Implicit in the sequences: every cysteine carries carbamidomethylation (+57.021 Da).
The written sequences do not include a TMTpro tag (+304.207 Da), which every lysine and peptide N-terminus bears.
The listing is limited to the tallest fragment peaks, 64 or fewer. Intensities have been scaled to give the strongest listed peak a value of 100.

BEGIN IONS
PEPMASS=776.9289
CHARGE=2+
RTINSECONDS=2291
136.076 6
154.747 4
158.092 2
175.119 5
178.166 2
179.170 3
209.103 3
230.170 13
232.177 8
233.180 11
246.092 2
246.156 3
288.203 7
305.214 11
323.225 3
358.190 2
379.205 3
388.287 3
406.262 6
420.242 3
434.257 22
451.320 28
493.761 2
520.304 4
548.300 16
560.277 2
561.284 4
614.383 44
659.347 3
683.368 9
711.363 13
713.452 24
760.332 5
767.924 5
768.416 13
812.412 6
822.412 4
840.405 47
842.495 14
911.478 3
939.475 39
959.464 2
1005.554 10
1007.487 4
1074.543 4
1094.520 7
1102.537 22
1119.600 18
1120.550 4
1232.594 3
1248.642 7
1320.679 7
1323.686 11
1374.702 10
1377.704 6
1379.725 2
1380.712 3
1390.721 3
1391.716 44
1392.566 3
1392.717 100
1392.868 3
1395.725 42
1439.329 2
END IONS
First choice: ENYEVYK
Reliability: very strong
Alternatives: nothing close
Mods: only the fixed ones; Formula: C59[13C]14H111N11[15N]4O21; Matched intensity: 50%; Bonds covered: 6 of 6; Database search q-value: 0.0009; Source protein: DnaJ homolog subfamily C member 25 (Dnajc25, A2ALW5); Location: 314-320; Precursor neutral mass: 1551.843 Da
Fragment assignments: 840.405 b4, 614.383 y2, 939.475 b5, 451.320 y1, 713.452 y3, 1102.537 b6, 434.257 b1, 1119.600 y6, 548.300 b2, 842.495 y4, 711.363 b3, 768.416 prec-NH3^2, 305.214 tag ion, 1005.554 y5, 683.368 a3, 812.412 a4, 406.262 a1, 136.076 imm(Y), 767.924 prec-H2O^2, 1074.543 a6, 520.304 a2, 911.478 a5

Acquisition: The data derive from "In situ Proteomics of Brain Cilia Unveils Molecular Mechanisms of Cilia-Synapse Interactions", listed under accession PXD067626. Sample: Mus musculus. Protein cleavage by trypsin. MS2 fragmentation method: HCD.